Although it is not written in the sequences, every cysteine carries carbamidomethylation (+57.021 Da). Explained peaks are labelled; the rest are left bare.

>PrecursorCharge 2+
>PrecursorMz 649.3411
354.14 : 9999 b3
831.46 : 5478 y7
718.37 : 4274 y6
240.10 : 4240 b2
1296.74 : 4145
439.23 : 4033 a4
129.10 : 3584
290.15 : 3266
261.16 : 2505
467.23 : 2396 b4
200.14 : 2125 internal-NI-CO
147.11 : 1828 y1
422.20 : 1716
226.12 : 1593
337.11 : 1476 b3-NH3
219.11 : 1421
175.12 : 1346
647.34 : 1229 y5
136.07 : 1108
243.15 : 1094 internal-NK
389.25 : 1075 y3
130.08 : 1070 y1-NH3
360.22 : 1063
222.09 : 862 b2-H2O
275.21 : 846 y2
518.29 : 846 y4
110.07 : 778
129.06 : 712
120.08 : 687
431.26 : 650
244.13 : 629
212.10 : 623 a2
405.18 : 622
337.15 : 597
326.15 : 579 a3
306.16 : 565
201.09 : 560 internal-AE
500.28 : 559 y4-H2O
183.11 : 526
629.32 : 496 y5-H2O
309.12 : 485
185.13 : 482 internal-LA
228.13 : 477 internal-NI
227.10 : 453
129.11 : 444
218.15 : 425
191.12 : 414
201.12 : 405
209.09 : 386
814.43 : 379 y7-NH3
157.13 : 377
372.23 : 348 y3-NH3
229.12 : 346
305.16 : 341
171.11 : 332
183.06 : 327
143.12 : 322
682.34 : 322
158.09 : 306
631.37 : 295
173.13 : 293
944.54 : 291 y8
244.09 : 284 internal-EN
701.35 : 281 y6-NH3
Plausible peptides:
1. [-17.0265]-QQNILAEENKK, probability 0.99
Chemical formula: C55H92N16O20; Cleavages seen: 9 of 10; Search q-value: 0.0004; Residues whose order the peaks leave open: Q1-Q2

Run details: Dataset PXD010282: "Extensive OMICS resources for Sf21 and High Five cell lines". Organisms in this study: Spodoptera frugiperda and Trichoplusia ni. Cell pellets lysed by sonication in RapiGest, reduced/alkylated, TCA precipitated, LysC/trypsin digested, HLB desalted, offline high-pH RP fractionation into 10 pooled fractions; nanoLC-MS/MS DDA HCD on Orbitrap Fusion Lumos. Sample conditions: strain: Sf21; material: cells; extract: tryptic peptides, high pH reversed-phase prefractionated; method: MaxQuant Andromeda peak list, HCD FTMS. The proteins were cleaved with trypsin. The peak lists were processed by MaxQuant, which moves fragments of known charge to their 1+ m/z.